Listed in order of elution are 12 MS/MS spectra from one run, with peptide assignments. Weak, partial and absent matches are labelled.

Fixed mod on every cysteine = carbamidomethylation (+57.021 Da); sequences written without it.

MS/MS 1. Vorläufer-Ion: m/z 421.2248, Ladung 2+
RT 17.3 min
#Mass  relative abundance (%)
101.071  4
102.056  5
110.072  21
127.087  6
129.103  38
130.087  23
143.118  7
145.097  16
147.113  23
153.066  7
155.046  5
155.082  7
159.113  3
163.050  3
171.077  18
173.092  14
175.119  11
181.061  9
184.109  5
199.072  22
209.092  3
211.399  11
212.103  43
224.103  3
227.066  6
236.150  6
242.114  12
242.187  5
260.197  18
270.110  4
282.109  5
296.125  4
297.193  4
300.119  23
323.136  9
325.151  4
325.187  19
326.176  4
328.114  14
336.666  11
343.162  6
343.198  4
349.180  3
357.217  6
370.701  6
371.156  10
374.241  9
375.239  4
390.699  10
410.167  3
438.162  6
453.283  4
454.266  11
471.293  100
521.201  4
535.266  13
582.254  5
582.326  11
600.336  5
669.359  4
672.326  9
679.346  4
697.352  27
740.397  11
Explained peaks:
102.06 immonium E
129.10 y1-H2O
130.09 y1-NH3
145.10 a2
147.11 y1
155.08 b2-H2O
171.08 internal S[Dehydrated]E-CO
173.09 b2
181.06 internal S[Dehydrated]E-H2O
184.11 internal PN-CO
199.07 internal S[Dehydrated]E
212.10 internal PN
224.10 b3-H2O
236.15 y4^2
242.11 b3
242.19 y2-H2O
260.20 y2
270.11 internal AS[Dehydrated]E
296.13 internal S[Dehydrated]EP
325.19 internal PNL
326.18 y6-H2O^2
343.16 a4
357.22 y3-NH3
370.70 y7^2
371.16 b4
374.24 y3
410.17 internal S[Dehydrated]EPN
453.28 y4-H2O
454.27 y4-NH3
471.29 y4
582.25 b6
582.33 y5-H2O
600.34 y5
669.36 y6
740.40 y7
Call: TAS[Dehydrated]EPNLK, 0.85
PTMs: dehydration on S3
Elemental formula: C36H60N10O13
Bonds covered: 7 of 7
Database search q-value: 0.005
Observed mass: 840.435 Da
Order not shown by the fragments: none

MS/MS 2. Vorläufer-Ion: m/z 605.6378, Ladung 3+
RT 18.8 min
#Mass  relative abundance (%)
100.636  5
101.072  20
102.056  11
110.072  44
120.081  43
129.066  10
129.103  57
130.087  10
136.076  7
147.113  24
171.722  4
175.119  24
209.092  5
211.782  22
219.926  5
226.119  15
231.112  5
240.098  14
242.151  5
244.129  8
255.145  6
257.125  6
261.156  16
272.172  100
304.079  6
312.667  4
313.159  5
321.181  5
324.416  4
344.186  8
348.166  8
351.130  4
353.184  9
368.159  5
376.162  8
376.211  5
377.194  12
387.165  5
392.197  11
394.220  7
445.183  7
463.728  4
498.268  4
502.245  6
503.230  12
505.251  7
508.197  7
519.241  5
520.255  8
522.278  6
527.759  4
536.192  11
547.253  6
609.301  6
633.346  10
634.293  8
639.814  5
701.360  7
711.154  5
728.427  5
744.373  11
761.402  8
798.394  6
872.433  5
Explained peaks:
101.07 immonium Q
110.07 immonium H
120.08 immonium F
129.10 y1-H2O
130.09 y1-NH3
147.11 y1
244.13 y2-NH3
261.16 y2
376.21 b3-H2O
377.19 b3-NH3
392.20 y3
394.22 b3
463.73 b7^2
498.27 internal QQQL
502.25 y4-H2O
503.23 y4-NH3
505.25 b4-NH3
519.24 b8-NH3^2
520.26 y4
522.28 b4
527.76 b8^2
633.35 y5
639.81 b10-NH3^2
744.37 y6-NH3
761.40 y6
798.39 b6
872.43 y7-NH3
Call: HKQQFQ[Deamidated]QQQLQMNK, 0.80; HKQQFQQ[Deamidated]QQLQMNK, 0.10; HKQQ[Deamidated]FQQQQLQMNK, 0.05
Source protein: Histone deacetylase 4 (HDAC4, P56524)
Species: Homo sapiens
Observed mass: 1813.892 Da

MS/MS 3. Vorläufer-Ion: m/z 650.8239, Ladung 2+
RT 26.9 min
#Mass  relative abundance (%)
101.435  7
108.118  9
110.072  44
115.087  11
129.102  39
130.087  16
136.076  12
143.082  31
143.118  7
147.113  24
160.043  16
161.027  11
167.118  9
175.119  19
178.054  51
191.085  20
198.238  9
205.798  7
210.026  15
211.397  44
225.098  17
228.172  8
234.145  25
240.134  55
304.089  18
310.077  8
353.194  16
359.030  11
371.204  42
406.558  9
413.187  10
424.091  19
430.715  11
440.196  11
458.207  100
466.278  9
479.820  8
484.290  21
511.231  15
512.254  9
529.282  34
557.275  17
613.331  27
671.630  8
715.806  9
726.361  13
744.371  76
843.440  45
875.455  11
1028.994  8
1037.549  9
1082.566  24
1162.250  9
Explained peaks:
110.07 immonium H
129.10 y1-H2O
130.09 y1-NH3
147.11 y1
191.09 a2
225.10 internal HS
228.17 internal KV
234.15 y2
240.13 internal E[Dehydrated]K
353.19 y3-H2O
371.20 y3
440.20 b4-H2O
458.21 b4
466.28 y4-H2O
484.29 y4
511.23 internal MEIH
529.28 a5
557.28 b5
613.33 y5
726.36 y6-H2O
744.37 y6
843.44 y7
1082.57 y9
Call: SME[Dehydrated]KVMEIHSK, 0.40; S[Dehydrated]MEKVMEIHSK, 0.10
Observed mass: 1299.633 Da

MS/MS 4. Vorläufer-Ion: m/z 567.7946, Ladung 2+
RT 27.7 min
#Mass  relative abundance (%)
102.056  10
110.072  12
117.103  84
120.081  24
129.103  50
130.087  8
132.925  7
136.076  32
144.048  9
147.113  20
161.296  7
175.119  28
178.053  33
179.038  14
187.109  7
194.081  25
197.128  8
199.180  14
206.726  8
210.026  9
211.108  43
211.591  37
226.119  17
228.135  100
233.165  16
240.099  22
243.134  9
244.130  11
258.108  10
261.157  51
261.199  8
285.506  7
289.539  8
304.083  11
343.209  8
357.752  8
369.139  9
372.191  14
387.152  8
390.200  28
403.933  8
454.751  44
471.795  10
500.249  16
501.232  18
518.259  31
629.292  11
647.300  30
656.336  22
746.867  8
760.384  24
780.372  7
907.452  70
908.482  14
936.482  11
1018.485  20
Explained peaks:
102.06 immonium E
120.08 immonium F
129.10 y1-H2O
130.09 y1-NH3
147.11 y1
211.11 b2-NH3
228.14 b2
240.10 internal EQ-H2O
243.13 internal LE
244.13 y2-NH3
258.11 internal EQ
261.16 y2
369.14 internal EQQ[Deamidated]-H2O
372.19 y3-H2O
387.15 internal EQQ[Deamidated]
390.20 y3
500.25 y4-H2O
501.23 y4-NH3
518.26 y4
629.29 y5-H2O
647.30 y5
760.38 y6
907.45 y7
1018.49 y8-NH3
Call: VQFLEQQ[Deamidated]NK, 0.95
PTMs: deamidation on Q7
Elemental formula: C50H79N13O17
Bonds covered: 7 of 8
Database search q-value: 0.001
Source protein: Keratin, type II cytoskeletal 4 (KRT4, P19013)
Species: Homo sapiens
Observed mass: 1133.575 Da
Order not shown by the fragments: V1-Q2

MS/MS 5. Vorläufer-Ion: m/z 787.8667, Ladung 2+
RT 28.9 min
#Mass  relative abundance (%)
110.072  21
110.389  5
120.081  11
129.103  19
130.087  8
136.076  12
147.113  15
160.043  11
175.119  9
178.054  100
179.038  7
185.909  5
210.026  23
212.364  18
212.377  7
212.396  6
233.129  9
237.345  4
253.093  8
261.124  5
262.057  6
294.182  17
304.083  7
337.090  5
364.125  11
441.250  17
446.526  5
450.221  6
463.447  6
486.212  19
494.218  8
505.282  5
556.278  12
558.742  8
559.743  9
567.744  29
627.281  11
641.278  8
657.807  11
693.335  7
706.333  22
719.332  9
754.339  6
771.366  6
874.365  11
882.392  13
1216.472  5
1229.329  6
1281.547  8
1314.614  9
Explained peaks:
110.07 immonium H
120.08 immonium F
129.10 y1-H2O
130.09 y1-NH3
136.08 immonium Y
147.11 y1
233.13 a2
253.09 internal HD
261.12 b2
294.18 y2
441.25 y3
494.22 internal D[Dehydrated]HMK
556.28 y4
558.74 b9-H2O^2
567.74 b9^2
641.28 b10^2
657.81 y10^2
693.34 y5
706.33 y11^2
719.33 internal PD[Dehydrated]HMKQ
754.34 b6
882.39 b7
1281.55 b10
1314.61 y10
Call: YPD[Dehydrated]HMKQHDFFK, 0.80
Observed mass: 1573.719 Da

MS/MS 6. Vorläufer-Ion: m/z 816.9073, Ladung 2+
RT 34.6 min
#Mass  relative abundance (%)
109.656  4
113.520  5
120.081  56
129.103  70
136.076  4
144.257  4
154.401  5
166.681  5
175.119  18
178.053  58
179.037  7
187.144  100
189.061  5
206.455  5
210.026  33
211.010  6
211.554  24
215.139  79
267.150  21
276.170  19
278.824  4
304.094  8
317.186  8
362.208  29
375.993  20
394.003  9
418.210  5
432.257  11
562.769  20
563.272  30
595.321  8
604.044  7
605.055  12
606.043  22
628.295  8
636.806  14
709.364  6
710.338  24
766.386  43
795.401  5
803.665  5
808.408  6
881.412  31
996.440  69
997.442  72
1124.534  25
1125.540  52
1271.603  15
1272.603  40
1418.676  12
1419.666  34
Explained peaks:
120.08 immonium F
136.08 immonium Y
175.12 y1
187.14 a2
215.14 b2
276.17 y2
362.21 b3
432.26 y3
562.77 y9^2
595.32 y4
709.36 y5
766.39 y6
881.41 y7
996.44 y8
997.44 y8 iso1
1124.53 y9
1271.60 y10
1418.68 y11
Call: TIFFKDDGNYK[Formyl]TR, 0.90
PTMs: formylation on K11
Elemental formula: C74H109N19O23
Bonds covered: 11 of 12
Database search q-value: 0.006
Source protein: Green fluorescent protein (GFP, P42212)
Species: Aequorea victoria
Observed mass: 1631.800 Da
Order not shown by the fragments: T1-I2

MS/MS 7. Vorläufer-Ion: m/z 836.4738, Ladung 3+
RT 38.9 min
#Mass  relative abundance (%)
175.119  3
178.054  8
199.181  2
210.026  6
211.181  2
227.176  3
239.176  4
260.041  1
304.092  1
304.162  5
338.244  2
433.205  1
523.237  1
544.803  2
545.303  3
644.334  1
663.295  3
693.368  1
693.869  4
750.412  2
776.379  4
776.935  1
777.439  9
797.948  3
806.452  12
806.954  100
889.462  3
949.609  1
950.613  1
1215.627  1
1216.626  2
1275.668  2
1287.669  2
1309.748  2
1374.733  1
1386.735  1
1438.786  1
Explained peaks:
889.46 y8-NH3
1374.73 b12
Call: IKWLPQQNAAHSLLSTNDKTIK via the M+1 peak, 0.45; IKWLPQQNAAHSLLSTN[Deamidated]DKTIK, 0.10; VQQLHSLRNSFKLPPHISLHR, 0.10
Observed mass: 2506.400 Da (M+1 peak)

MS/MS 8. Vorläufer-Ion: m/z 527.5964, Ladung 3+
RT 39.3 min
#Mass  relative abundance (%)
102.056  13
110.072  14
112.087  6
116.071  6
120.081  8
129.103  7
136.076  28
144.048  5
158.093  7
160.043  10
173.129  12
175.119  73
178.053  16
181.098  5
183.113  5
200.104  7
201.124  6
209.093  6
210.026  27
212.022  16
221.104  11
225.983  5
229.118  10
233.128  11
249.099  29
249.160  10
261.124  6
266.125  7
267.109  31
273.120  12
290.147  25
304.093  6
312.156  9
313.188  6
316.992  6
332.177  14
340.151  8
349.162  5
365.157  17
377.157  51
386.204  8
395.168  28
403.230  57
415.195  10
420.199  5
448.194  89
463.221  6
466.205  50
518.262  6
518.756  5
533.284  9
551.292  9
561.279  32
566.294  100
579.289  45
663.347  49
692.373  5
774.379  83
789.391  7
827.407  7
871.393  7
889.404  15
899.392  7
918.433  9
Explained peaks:
102.06 a1
110.07 immonium H
112.09 immonium R-NH3
136.08 immonium Y
158.09 y1-NH3
175.12 y1
181.10 internal E[Dehydrated]P-CO
200.10 internal QA
201.12 internal LD-CO
209.09 internal E[Dehydrated]P
229.12 internal LD
233.13 internal PY-CO
249.10 b2-H2O
261.12 internal PY
266.13 internal HQ
267.11 b2
273.12 y2-NH3
290.15 y2
313.19 internal QAL
332.18 y5^2
340.15 internal LDE[Dehydrated]
377.16 b3-H2O
386.20 y3-NH3
395.17 b3
403.23 y3
448.19 b4-H2O
466.21 b4
551.29 a5
561.28 b5-H2O
566.29 y4
579.29 b5
663.35 y5
692.37 b6
774.38 y6
789.39 b7-H2O
871.39 y7-H2O
889.40 y7
918.43 b8
Call: EHQALLDE[Dehydrated]PYLDR, 0.60; EHQALLD[Dehydrated]EPYLDR, 0.30
Source protein: Histone deacetylase 4 (HDAC4, P56524)
Species: Homo sapiens
Observed mass: 1579.767 Da

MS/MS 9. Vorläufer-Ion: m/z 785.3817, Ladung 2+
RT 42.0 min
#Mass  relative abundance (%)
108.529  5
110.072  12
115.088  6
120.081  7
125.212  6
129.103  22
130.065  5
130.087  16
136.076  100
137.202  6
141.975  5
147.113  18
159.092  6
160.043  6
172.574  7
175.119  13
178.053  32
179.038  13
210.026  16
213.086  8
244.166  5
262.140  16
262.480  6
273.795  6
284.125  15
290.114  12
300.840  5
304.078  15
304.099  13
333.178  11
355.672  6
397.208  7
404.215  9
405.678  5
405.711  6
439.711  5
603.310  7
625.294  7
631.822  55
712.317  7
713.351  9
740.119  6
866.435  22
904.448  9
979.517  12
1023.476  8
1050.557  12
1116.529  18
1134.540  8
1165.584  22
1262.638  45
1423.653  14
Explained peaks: -
Call: not identified
Observed mass: 1568.749 Da

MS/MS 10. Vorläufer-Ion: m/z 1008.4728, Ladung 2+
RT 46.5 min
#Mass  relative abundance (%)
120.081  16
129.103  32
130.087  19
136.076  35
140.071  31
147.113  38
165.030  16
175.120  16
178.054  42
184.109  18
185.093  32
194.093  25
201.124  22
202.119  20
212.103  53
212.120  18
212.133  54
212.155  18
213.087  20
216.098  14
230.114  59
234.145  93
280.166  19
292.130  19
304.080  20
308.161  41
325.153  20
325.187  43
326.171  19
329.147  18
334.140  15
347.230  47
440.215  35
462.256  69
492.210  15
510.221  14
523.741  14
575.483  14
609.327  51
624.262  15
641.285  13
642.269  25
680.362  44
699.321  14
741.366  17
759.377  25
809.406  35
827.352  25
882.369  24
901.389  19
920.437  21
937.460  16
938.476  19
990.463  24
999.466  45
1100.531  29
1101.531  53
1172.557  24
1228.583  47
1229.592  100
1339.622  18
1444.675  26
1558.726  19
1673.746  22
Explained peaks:
120.08 immonium F
129.10 y1-H2O
130.09 y1-NH3
136.08 immonium Y
147.11 y1
201.12 internal IS
202.12 a2
212.10 b2-H2O
213.09 b2-NH3
216.10 internal SQ
230.11 b2
234.15 y2
292.13 internal YQ
325.19 b3-H2O
326.17 b3-NH3
329.15 internal QEA
334.14 internal AFD
347.23 y3
440.22 b4-H2O
462.26 y4
492.21 internal AYQE
609.33 y5
641.29 b6-H2O
642.27 b6-NH3
680.36 y6
809.41 y7
827.35 b8-NH3
920.44 y8-NH3
937.46 y8
999.47 prec-NH3^2
1100.53 y9
1101.53 y9 iso1
1228.58 y11
1229.59 y11 iso1
1339.62 y12-NH3
Call: QTIDNSQGAYQEAFDISK via the M+1 peak, 0.75; QTIDNSQ[Deamidated]GAYQEAFDISK, 0.10
Source protein: 14-3-3 protein theta (YWHAQ, P27348)
Species: Homo sapiens
Observed mass: 2014.931 Da (M+1 peak)

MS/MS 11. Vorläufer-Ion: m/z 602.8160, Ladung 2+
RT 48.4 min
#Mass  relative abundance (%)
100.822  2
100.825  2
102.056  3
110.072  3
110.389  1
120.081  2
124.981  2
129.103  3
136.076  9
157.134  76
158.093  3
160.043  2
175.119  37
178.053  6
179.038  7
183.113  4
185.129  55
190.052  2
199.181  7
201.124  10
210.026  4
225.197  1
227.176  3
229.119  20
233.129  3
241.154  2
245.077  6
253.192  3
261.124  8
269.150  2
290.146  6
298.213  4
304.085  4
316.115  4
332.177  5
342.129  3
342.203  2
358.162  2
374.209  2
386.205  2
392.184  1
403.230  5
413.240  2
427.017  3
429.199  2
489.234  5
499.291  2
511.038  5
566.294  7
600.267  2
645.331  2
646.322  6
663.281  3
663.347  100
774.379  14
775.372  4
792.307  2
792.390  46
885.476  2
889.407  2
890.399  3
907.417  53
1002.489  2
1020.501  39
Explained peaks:
102.06 immonium E
136.08 immonium Y
157.13 a2
158.09 y1-NH3
175.12 y1
185.13 b2
199.18 internal LL-CO
201.12 internal LD-CO
227.18 internal LL
229.12 internal LD
233.13 internal PY-CO
245.08 internal DE
261.12 internal PY
290.15 y2
298.21 b3
332.18 y5^2
342.13 internal DEP
342.20 internal LLD
358.16 internal LDE
374.21 internal PYL
386.21 y3-NH3
392.18 internal YLD
403.23 y3
413.24 b4
489.23 internal PYLD
566.29 y4
645.33 y5-H2O
646.32 y5-NH3
663.35 y5
774.38 y6-H2O
792.39 y6
889.41 y7-H2O
907.42 y7
1002.49 y8-H2O
1020.50 y8
Call: ALLDEPYLDR, 0.99
PTMs: none
Elemental formula: C54H85N13O18
Bonds covered: 8 of 9
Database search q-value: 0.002
Source protein: Histone deacetylase 4 (HDAC4, P56524)
Species: Homo sapiens
Observed mass: 1203.617 Da
Order not shown by the fragments: A1-L2

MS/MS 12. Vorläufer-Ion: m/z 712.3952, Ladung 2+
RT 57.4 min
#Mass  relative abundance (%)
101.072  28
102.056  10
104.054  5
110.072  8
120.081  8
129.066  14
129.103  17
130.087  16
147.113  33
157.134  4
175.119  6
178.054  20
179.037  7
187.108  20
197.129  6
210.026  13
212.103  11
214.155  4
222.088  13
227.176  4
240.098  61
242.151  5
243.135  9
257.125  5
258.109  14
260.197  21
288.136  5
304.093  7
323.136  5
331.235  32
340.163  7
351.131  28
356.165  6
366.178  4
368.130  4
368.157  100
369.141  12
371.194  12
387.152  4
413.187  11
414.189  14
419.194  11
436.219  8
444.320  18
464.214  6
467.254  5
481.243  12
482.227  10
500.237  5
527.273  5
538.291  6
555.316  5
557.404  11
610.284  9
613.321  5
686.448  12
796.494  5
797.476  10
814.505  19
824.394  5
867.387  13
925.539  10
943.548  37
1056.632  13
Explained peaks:
101.07 immonium Q
102.06 a1
129.10 y1-H2O
130.09 y1-NH3
147.11 y1
214.16 internal LQ-CO
227.18 internal LL
240.10 b2-H2O
242.15 internal LQ
243.14 internal EL
257.13 internal QQ
258.11 b2
260.20 y2
331.24 y3
351.13 b3-H2O
369.14 b3
371.19 internal QEL
444.32 y4
464.21 b4-H2O
481.24 internal QQ[Ammonia-loss]LQ
482.23 b4
557.40 y5
610.28 b5
686.45 y6
796.49 y7-H2O
797.48 y7-NH3
814.51 y7
867.39 b7
925.54 y8-NH3
Call: EQQ[Ammonia-loss]LQQELLALK, 0.65; EQQLQ[Ammonia-loss]QELLALK, 0.10
Observed mass: 1422.776 Da

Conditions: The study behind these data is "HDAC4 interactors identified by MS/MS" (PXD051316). The sample was taken from Homo sapiens. Conditions of this sample: strain: SK-LMS-1; material: cell lysate; genotype: HDAC4-GFP expression; treatment: HDAC4-GFP pull-down (GFP-Trap beads); extract: immunoprecipitate, in-gel trypsin digest; method: nano LC-MS/MS, Top20 data-dependent acquisition. Peptides were generated by digestion with trypsin. Spectra were acquired by HCD fragmentation.